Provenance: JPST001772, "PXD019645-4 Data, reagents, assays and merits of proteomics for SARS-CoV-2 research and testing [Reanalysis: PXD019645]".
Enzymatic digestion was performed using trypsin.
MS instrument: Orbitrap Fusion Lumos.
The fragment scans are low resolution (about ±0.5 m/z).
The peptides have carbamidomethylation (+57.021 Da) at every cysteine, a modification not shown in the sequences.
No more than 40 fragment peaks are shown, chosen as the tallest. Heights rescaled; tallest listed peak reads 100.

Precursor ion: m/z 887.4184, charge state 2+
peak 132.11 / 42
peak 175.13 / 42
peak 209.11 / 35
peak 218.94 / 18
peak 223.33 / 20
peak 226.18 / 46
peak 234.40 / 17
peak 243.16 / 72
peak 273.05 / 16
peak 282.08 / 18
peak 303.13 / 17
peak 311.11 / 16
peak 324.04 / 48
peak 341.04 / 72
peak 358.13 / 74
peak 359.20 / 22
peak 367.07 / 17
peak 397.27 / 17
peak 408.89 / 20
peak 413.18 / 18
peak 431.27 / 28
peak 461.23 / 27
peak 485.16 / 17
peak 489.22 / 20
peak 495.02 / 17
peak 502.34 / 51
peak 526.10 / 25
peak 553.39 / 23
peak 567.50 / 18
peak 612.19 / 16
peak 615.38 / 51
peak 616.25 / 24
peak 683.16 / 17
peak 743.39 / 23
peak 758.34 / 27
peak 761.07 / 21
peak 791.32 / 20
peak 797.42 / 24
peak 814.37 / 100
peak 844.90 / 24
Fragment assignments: 175.13 y1+ +R | 303.13 y2+ +Q | 431.27 y3+ +Q | 502.34 y4+ +A | 615.38 y5+ +L | 743.39 y6+ +Q | 814.37 y7+ +A | 243.16 b2+ +NQ | 358.13 b3+ +D | 489.22 b4+ +M | 413.18 y3-H2O+ | 485.16 y4-NH3+ | 797.42 y7-NH3+ | 226.18 b2-NH3+ | 341.04 b3-NH3+ | 461.23 a4+ | 359.20 b3+ iso1
Top candidate: NQDMSGQQAAQLAQQR
Confidence: 0.99
PTMs: none; Monoisotopic mass: 1772.8224 Da; Mass error: -0.1 ppm; Matched intensity: 58%; Backbone bonds with an ion: 10 of 15; Precursor neutral mass: 1772.822 Da; Residues whose order the peaks leave open: N1-Q2, S5-A9